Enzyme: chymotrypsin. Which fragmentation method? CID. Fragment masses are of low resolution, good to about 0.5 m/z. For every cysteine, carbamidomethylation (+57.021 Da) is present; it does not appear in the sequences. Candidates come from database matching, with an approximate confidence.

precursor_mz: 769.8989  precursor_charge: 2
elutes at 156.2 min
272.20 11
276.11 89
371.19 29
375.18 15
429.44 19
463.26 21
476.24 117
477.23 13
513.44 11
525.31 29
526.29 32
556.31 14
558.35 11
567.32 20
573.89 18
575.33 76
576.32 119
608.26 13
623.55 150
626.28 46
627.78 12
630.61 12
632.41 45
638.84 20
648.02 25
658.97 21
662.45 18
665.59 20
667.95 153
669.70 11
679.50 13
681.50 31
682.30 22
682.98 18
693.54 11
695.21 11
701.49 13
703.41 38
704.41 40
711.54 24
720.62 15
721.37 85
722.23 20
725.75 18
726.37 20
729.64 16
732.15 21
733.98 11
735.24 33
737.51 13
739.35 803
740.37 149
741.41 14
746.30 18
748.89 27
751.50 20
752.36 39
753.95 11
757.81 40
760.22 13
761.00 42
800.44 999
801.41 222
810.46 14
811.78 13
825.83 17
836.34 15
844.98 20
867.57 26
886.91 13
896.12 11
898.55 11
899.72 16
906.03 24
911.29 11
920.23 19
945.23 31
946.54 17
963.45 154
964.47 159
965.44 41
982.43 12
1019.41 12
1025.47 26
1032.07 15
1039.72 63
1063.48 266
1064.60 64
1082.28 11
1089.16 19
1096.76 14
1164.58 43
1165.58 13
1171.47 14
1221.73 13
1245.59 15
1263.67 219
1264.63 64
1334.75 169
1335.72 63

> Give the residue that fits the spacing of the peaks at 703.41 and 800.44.
Peak-to-peak difference 97.03; matches proline (P), residue mass 97.05.

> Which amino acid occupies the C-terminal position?
Tryptophan [W].

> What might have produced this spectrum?
LISDFYPGAVTVAW, very strong, 99%

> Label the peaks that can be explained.
276.11 y2; 476.24 y4; 477.23 y4 isotope; 575.33 y5; 576.32 b5; 703.41 y7; 721.37 b6-H2O; 722.23 b6-H2O isotope; 739.35 b6; 740.37 b6 isotope; 761.00 prec-H2O^2+; 800.44 y8; 801.41 y8 isotope; 963.45 y9; 964.47 b9; 965.44 b9 isotope; 1063.48 b10; 1064.60 b10 isotope; 1164.58 b11; 1165.58 b11 isotope; 1263.67 b12; 1264.63 b12 isotope; 1334.75 b13; 1335.72 b13 isotope

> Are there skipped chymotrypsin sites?
The peptide has 2, after L1 and F5.